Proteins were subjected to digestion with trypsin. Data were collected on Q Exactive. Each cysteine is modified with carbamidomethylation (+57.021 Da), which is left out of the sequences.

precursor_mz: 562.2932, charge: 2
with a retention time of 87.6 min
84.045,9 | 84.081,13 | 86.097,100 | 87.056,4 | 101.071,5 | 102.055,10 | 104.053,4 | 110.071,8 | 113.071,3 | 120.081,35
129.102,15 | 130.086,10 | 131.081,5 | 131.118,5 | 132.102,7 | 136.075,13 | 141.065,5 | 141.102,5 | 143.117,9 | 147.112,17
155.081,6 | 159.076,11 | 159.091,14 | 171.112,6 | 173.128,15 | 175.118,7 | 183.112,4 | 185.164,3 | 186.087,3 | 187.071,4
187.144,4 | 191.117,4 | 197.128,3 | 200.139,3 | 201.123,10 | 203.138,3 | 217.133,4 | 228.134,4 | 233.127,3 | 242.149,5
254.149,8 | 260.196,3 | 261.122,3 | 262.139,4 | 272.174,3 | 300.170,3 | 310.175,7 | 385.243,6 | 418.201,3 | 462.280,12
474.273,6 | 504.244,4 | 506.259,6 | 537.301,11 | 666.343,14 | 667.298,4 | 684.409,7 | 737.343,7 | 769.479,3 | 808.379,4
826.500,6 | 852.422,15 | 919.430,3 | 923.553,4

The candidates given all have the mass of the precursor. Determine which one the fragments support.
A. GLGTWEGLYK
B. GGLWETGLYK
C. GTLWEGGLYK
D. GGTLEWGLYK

It is C, GTLWEGGLYK. Matched b and y ion counts: 4 for A, 3 for B, 6 for C and 2 for D.

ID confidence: 0.99
Peak assignments: 147.11 y1, 310.18 y2, 537.30 y5, 666.34 y6, 852.42 y7, 159.08 b2, 129.10 y1-H2O, 130.09 y1-NH3, 418.20 y7-NH3^2, 141.07 b2-H2O, 254.15 b3-H2O, 131.08 a2, 143.12 internal GL-CO, 171.11 internal GL, 187.07 internal EG, 228.13 internal GGL, 272.17 internal LW-CO, 300.17 internal LW, 84.05 immonium E-H2O, 84.08 immonium K-NH3, 86.10 immonium L/I, 102.06 immonium E, 136.08 immonium Y, 159.09 immonium W